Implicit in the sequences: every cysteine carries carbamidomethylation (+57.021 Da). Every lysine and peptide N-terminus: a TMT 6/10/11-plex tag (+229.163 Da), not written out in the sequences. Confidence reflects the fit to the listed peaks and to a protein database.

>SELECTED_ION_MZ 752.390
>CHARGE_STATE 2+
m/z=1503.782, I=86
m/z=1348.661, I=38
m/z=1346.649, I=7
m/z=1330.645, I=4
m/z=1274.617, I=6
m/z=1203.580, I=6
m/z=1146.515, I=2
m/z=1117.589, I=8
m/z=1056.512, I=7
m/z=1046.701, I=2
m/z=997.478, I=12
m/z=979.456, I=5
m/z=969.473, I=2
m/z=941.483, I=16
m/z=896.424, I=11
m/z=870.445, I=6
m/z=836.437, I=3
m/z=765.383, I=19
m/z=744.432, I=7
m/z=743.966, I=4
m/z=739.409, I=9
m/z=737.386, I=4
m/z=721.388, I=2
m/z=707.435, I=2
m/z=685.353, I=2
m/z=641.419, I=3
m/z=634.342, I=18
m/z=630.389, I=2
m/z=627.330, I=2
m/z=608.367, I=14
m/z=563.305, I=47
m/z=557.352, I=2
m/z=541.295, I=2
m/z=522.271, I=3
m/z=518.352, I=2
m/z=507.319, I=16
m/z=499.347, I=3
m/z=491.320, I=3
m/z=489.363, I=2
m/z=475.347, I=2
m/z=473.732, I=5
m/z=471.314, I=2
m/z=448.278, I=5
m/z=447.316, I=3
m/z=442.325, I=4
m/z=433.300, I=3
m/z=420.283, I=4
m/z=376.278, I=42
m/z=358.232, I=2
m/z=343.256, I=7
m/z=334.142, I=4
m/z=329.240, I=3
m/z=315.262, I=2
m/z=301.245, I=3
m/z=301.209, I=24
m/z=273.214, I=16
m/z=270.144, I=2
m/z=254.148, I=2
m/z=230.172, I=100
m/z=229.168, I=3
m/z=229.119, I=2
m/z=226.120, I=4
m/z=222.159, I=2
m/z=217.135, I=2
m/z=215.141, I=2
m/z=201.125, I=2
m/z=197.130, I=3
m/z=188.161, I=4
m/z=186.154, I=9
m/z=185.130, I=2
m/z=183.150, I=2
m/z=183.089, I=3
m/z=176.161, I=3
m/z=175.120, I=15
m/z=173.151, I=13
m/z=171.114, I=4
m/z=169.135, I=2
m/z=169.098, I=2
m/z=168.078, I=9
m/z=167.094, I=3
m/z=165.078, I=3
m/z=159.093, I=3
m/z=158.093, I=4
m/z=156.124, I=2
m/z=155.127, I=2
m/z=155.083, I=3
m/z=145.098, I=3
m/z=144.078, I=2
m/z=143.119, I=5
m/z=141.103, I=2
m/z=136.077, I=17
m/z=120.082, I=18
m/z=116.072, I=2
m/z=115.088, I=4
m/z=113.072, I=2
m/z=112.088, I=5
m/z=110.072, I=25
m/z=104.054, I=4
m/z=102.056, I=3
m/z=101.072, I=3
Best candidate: AFDAMMTMK (99%)
PTMs: only the fixed ones; Formula: C60[13C]8H112N12[15N]2O17S3; Intensity explained: 60%; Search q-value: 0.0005; From protein: 3-Demethylubiquinone-9 3-methyltransferase (H16_A1649, Q0KB40); Organism: Cupriavidus necator; Order taken from the database: none
Labelled peaks:
  376.28 y(1)
  507.32 y(2)
  608.37 y(3)
  739.41 y(4)
  870.45 y(5)
  941.48 y(6)
  1056.51 y(7)
  1203.58 y(8)
  301.21 b(1)
  448.28 b(2)
  563.31 b(3)
  634.34 b(4)
  765.38 b(5)
  896.42 b(6)
  997.48 b(7)
  979.46 b(7)-H2O
  273.21 a(1)
  420.28 a(2)
  737.39 a(5)
  969.47 a(7)
  1503.78 precursor
  334.14 int. FDA
  104.05 M immonium
  120.08 F immonium
  230.17 tag ion

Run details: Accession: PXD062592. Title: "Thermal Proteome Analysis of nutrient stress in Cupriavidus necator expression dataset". This one is from Cupriavidus necator H16. Sample details: strain: H16; material: cells. Protein digestion was performed with trypsin. The instrument was Q Exactive. The software merged each recognised isotope cluster into one peak at charge 1.